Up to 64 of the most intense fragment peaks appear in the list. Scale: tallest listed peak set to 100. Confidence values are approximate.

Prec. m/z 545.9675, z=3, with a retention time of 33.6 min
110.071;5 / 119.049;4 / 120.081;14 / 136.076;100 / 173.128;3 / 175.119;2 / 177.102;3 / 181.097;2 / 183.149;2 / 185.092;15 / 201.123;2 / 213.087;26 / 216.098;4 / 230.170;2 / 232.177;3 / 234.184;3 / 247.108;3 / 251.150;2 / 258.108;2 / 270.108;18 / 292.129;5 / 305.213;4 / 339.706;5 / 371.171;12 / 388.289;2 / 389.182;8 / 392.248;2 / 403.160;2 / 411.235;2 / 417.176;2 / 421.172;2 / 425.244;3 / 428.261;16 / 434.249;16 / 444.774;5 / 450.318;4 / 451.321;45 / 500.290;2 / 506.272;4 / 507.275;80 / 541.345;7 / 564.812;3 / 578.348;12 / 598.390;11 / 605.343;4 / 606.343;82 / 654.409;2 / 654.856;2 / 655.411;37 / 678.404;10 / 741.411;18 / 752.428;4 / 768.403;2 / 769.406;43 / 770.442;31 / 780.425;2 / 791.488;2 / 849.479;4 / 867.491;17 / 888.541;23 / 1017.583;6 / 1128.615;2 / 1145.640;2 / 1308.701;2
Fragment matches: 136.076 -> imm(Y), 606.343 -> b(3), 507.275 -> b(2), 451.321 -> y(1), 769.406 -> b(4), 655.411 -> y(3), 770.442 -> y(4), 213.087 -> internal-PD, 270.108 -> internal-PDG, 741.411 -> a(4), 867.491 -> y(5), 434.249 -> y(5)^2, 185.092 -> internal-PD-CO, 120.081 -> imm(F), 578.348 -> a(3), 598.390 -> y(2), 305.213 -> cleaved tag, 849.479 -> y(5)-H2O, 752.428 -> y(4)-H2O, 425.244 -> y(5)-H2O^2, 392.248 -> b(1), 417.176 -> internal-PDGF
Proposed peptide: (+304.21)-SDVYPDGFK(+304.21) (almost certain)
Elemental formula: C63[13C]14H116N12[15N]4O22
Error: +0.3 ppm
Bonds covered: 8 of 8
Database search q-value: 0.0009
Order not shown by the fragments: none

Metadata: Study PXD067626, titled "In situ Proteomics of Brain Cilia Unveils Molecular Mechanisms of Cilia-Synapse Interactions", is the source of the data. Derived from Mus musculus. Conditions of this sample: extract: streptavidin-enriched biotinylated proteins; fraction: fraction 4. The enzyme used for digestion was trypsin. The method of fragmentation was HCD.